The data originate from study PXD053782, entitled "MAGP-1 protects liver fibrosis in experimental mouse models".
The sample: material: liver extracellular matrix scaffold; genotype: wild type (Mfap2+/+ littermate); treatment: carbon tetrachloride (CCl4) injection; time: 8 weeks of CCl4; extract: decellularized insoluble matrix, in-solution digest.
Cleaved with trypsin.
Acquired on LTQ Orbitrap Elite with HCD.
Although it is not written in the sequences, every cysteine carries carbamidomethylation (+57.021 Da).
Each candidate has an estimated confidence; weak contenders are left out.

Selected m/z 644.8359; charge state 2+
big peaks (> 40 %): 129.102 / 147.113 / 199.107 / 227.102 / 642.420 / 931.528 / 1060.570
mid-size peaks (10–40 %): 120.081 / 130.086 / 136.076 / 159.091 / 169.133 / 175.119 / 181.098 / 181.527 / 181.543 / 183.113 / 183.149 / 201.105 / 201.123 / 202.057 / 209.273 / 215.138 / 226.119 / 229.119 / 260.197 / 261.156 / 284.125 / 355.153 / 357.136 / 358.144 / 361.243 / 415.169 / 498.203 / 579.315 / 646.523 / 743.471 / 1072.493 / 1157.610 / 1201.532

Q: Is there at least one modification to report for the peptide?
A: No, there is none to report.

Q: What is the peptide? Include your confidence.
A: MPEGMTPLATLK - almost certain

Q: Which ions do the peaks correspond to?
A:
m/z 129.102: y1-H2O+
m/z 130.086: y1-NH3+
m/z 147.113: y1+
m/z 181.098: internal-TP-H2O
m/z 199.107: internal-TP
m/z 201.105: a2+
m/z 215.138: internal-TL
m/z 227.102: internal-PE
m/z 260.197: y2+
m/z 284.125: internal-PEG
m/z 358.144: b3+
m/z 361.243: y3+
m/z 415.169: b4+
m/z 579.315: y11++
m/z 642.420: y6+
m/z 743.471: y7+
m/z 931.528: y9+
m/z 1060.570: y10+

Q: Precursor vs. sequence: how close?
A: The computed m/z is 644.8356; the error is therefore +0.4 ppm.

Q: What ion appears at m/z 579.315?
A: m/z 579.315 represents y11++, namely the last 11 residues (PEGMTPLATLK), charge 2+.